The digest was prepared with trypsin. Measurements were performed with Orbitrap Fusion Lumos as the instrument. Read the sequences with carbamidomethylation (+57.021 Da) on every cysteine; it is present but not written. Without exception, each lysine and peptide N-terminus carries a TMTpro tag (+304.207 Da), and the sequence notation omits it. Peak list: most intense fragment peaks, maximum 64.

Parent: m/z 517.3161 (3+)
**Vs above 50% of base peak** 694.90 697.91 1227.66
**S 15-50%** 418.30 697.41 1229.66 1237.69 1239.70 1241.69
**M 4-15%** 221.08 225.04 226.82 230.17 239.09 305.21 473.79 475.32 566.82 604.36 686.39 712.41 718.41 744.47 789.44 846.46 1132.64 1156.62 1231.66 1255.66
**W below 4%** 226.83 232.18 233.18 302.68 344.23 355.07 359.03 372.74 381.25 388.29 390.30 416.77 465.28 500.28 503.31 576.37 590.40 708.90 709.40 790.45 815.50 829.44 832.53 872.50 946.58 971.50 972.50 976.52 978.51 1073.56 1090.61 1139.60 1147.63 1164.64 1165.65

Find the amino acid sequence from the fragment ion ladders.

Since the precursor at m/z 517.3161 has charge 3+, its neutral mass is 1548.926 Da.

y fragments, read from the C-terminus, starting with one water and one proton (19.018):
y 832.53: +813.51 = a stretch that the mass alone does not identify
y 946.58: +114.05 = N
y 1132.64: +186.06 = possibly W, or A + D, or E + G
What remains between the final y ion and the whole peptide (MH+)? 417.29 = L/I with the terminal +304.21

Beginning at a proton (1.007), read the b ions from the N-terminus:
b1 418.30: +417.29 = L/I with the terminal +304.21
b2 475.32: +57.02 = G
b3 604.36: +129.04 = E
b4 718.41: +114.05 = N
b5 789.44: +71.03 = A
b6 846.46: +57.02 = G
Beyond the last b ion, up to the whole peptide (MH+, less water): 685.46 = a stretch that the mass alone does not identify

The steps fix LGENAG<685.46>, where a mass stands for residues that they leave open. Each L may be isoleucine.

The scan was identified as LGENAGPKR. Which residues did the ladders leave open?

685.46 = PK(+304.21)R (calculated 685.456)
Its calculated mass is 1548.923 Da, and the precursor gives 1548.926.

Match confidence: 99%
Ion assignments: 305.21 whole tag, 344.23 y3-NH3 2+, 372.74 y4-NH3 2+, 381.25 y4 2+, 390.30 a1, 416.77 y5 2+, 418.30 b1, 465.28 y6-NH3 2+, 473.79 y6 2+, 475.32 b2, 566.82 y8 2+, 576.37 a3, 590.40 y2-NH3, 604.36 b3, 718.41 b4, 744.47 y4-NH3, 789.44 b5, 815.50 y5-NH3, 829.44 b6-NH3, 832.53 y5, 846.46 b6, 946.58 y6, 1132.64 y8